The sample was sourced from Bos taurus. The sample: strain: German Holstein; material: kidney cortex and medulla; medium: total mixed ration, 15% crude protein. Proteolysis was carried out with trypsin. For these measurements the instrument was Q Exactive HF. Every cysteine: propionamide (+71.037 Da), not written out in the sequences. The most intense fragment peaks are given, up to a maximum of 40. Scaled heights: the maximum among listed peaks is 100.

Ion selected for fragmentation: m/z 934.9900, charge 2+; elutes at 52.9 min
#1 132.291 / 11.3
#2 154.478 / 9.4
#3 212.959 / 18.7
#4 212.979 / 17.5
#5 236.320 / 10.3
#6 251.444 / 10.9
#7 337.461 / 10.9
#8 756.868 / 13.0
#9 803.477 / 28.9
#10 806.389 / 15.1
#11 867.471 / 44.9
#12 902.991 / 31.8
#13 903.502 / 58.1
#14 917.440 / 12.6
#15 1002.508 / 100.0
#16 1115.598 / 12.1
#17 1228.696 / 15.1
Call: LKDHM(+15.99)LIPVSNSELEK (very likely, 90%)
Modifications: oxidation on M5; Elemental formula: C81H137N21O27S; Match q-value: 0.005; Neutral mass: 1867.965 Da
Fragment matches:
b7-CH4SO 803.477
y7 806.389
b7 867.471
p-CH4SO 2+ 902.991
y9 1002.508
y10 1115.598
y11 1228.696